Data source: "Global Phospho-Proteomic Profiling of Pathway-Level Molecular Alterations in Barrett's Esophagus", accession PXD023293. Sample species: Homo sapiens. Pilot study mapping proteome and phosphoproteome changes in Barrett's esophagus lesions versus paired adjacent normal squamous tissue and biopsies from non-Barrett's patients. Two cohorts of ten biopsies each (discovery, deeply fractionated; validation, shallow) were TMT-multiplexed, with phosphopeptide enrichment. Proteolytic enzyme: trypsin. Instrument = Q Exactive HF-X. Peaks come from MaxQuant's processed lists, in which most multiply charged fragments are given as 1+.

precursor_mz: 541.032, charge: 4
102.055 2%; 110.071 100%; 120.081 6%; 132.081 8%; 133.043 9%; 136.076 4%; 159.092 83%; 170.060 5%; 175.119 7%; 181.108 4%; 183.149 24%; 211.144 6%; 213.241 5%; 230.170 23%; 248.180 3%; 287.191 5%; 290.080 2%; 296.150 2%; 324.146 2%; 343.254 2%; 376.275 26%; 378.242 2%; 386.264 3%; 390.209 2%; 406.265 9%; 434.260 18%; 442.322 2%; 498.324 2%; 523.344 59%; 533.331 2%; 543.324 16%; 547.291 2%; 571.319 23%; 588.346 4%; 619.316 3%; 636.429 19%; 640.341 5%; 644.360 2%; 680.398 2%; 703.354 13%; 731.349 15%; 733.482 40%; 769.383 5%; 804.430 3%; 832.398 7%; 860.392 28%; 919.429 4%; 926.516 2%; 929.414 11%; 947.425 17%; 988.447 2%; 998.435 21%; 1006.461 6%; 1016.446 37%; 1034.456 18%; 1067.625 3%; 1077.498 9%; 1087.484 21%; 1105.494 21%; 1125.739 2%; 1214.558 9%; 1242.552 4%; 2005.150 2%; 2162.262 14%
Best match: [TMT6plex]-GFHC[Carbamidomethyl]ESSAHWPIFK[TMT6plex]
P(correct): 0.99
Also possible: nothing close
Modified residues: a TMT 6/10/11-plex tag on the N-terminus, carbamidomethylation on C4 and a TMT 6/10/11-plex tag on K14; Formula: C95[13C]8H147N23[15N]2O24S; Theoretical neutral mass: 2160.0981 Da; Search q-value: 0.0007; Source protein: Eukaryotic translation initiation factor 3 subunit B (EIF3B, P55884); Taxon: Homo sapiens; Order not fixed by the main ion series: none
Ion assignments:
y1 +K[TMT6plex]	376.275
y2 +F	523.344
y3 +I	636.429
y4 +P	733.482
b1 +[TMT6plex]-G	287.191
b2 +F	434.260
b3 +H	571.319
b4 +C[Carbamidomethyl]	731.349
b5 +E	860.392
b6 +S	947.425
b7 +S	1034.456
b8 +A	1105.494
b9 +H	1242.552
b6-H2O	929.414
b7-H2O	1016.446
b8-H2O	1087.484
a2	406.265
a3	543.324
a4	703.354
a5	832.398
a6	919.429
a7	1006.461
a8	1077.498
a9	1214.558
internal PI-CO	183.149
internal PI	211.144
internal C[Carbamidomethyl]E	290.080
internal HW-CO	296.150
internal HW	324.146
imm(E)	102.055
imm(H)	110.071
imm(F)	120.081
imm(C(cam))	133.043
imm(W)	159.092
whole tag	230.170